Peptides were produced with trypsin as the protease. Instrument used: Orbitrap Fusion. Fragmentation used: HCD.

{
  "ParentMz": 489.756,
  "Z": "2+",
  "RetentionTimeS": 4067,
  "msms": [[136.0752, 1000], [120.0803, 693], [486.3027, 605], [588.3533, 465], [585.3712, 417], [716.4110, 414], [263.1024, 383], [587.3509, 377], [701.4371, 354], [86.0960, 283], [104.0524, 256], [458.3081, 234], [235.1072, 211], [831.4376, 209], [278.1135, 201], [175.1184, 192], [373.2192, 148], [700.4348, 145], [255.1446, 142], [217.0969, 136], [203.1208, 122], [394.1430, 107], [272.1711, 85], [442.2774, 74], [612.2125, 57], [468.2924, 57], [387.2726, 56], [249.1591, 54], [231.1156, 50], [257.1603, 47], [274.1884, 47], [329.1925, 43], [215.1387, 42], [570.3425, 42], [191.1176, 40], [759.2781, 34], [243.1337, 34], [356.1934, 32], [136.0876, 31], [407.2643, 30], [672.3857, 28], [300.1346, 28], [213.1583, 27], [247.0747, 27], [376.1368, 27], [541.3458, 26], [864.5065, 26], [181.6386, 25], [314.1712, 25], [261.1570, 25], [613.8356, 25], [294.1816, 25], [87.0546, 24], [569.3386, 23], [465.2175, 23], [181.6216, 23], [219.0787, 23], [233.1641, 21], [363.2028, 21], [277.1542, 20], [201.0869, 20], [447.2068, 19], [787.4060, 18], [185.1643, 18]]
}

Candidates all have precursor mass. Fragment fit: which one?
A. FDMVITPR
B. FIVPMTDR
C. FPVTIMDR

Selected: A, FDMVITPR. Ion types: b and y; matched: 9 for A, 3 for B and 2 for C.

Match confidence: 99%
Annotated peaks: L/I immonium = 86.0960, M immonium = 104.0524, F immonium = 120.0803, y1 = 175.1184, int. VI-CO = 185.1643, int. MV-CO = 203.1208, int. VI = 213.1583, int. IT = 215.1387, int. DM-CO = 219.0787, int. MV = 231.1156, a2 = 235.1072, int. DM = 247.0747, y2-NH3 = 255.1446, b2 = 263.1024, y2 = 272.1711, y3-NH3 = 356.1934, y3 = 373.2192, b3 = 394.1430, y4-H2O = 468.2924, y4 = 486.3027, y5 = 585.3712, y6 = 716.4110, y7 = 831.4376